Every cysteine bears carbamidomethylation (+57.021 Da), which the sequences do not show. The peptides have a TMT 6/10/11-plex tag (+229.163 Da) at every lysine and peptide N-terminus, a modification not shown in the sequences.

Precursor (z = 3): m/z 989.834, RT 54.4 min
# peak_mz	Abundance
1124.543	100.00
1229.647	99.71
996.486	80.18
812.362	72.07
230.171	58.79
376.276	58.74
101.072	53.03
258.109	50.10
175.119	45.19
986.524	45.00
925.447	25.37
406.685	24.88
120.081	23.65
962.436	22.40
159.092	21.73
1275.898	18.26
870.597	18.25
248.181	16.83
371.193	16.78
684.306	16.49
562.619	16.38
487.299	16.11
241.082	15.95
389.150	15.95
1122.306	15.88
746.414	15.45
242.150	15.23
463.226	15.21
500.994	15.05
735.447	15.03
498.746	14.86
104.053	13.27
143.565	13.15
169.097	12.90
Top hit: YCMQLAQIQEMIGSVEEQLAQLR
Reliability: 90%
Modified residues: only the fixed ones | Molecular formula: C124[13C]4H212N33[15N]O40S3 | Matched intensity: 67% | Cleavages seen: 9 of 22 | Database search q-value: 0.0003 | Protein's organism: Homo sapiens | Precursor neutral mass: 2966.480 Da
Ion assignments: 101.07 is immonium Q; 104.05 is immonium M; 175.12 is y1; 230.17 is tag ion; 242.15 is int(QL); 258.11 is int(QE); 371.19 is int(IQE); 389.15 is int(QEM); 487.30 is y4; 684.31 is b3; 812.36 is b4; 925.45 is b5; 986.52 is y8; 996.49 is b6; 1124.54 is b7; 1229.65 is y11

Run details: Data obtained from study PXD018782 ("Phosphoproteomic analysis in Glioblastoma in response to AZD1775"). Source species: Homo sapiens. Digestion protease: trypsin. Fragmentation was carried out by HCD.